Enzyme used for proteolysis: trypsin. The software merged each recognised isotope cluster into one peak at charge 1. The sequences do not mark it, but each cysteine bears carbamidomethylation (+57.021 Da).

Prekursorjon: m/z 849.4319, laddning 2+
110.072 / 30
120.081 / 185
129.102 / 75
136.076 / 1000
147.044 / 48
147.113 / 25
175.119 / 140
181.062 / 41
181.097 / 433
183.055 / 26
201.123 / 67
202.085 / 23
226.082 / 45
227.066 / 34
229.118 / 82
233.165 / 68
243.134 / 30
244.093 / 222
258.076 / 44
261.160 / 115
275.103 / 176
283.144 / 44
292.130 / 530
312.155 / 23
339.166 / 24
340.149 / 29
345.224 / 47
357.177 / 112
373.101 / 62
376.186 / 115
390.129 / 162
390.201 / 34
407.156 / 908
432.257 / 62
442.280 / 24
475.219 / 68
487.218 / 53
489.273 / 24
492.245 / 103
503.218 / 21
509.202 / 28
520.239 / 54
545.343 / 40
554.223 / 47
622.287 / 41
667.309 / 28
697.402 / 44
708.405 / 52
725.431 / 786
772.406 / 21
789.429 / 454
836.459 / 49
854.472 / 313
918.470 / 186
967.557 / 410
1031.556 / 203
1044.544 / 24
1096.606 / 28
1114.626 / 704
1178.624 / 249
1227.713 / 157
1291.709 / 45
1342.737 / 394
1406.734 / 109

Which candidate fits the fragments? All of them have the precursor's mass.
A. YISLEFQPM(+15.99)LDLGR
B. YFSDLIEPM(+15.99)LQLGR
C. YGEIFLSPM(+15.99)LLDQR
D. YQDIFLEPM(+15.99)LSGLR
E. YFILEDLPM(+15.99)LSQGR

D fits best. b and y ions with a match: 2 for A, 2 for B, 1 for C, 14 for D and 1 for E.

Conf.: very high
Identified fragments:
ion	m/z
imm(Y)	136.076
b3+	407.156
y7-CH4SO+	725.431
y10-CH4SO+	1114.626
b2+	292.130
y7+	789.429
y9-CH4SO+	967.557
y12-CH4SO+	1342.737
y8-CH4SO+	854.472
y10+	1178.624
internal QD	244.093
y9+	1031.556
y8+	918.470
imm(F)	120.081
b2-NH3+	275.103
b3-NH3+	390.129
y11-CH4SO+	1227.713
y1+	175.119
internal DIF	376.186
internal IF	261.160
internal QDI	357.177
y12+	1406.734
a4+	492.245
internal DI	229.118
internal IF-CO	233.165
internal LS	201.123
y4+	432.257
b4+	520.239
internal LEPM(+15.99)	487.218
y3+	345.224
y11+	1291.709
y5+	545.343
internal FLE	390.201
internal LE	243.134
b5+	667.309
internal DIFL	489.273
y7-NH3+	772.406
b4-NH3+	503.218